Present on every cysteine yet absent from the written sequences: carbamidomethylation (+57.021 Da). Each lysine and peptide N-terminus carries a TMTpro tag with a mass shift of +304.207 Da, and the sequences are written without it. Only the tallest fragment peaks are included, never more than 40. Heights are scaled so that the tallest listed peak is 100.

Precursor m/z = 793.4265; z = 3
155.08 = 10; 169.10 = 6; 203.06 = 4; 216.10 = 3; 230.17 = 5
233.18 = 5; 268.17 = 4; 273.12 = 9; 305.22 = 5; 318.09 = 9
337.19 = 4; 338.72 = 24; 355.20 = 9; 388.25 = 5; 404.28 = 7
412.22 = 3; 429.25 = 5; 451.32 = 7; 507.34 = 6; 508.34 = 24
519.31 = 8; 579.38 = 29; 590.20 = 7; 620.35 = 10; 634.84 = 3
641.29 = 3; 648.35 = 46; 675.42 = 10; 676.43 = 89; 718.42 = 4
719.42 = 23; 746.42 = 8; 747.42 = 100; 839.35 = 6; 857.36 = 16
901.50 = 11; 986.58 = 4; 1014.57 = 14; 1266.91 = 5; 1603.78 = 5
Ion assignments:
y1 451.32
y2 508.34
y3 579.38
y4 676.43
y4^2 338.72
y5^2 388.25
b1 404.28
b2 519.31
b3 648.35
b4 747.42
b6 901.50
b7 1014.57
b13 1603.78
a3 620.35
a4 719.42
a7 986.58
PG internal 155.08
PA internal 169.10
SD internal 203.06
QS internal 216.10
PGL internal 268.17
SGQ internal 273.12
SDD internal 318.09
PGLS internal 355.20
PGLSG internal 412.22
intact tag 305.22
Interpretation: VDEVPGLSGQSDDVPAGK (99%)
Formula: C90[13C]14H170N22[15N]4O36
Precursor error: -1.9 ppm
Intensity explained: 84%
From protein: Breast carcinoma-amplified sequence 1 (BCAS1, O75363)
Protein positions: 224-241
Species: Homo sapiens
Measured neutral mass: 2377.258 Da
Residues the ladder does not order: P5-G6, S8-D13

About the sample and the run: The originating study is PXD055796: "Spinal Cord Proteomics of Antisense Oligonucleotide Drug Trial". The sample is from Homo sapiens. Experimental condition: run type: fraction series; material: spinal cord tissue; extract: high-pH reversed-phase peptide fraction; fraction: 57. Proteins were digested with trypsin. Fragmentation was carried out by HCD, with Orbitrap Astral as the instrument.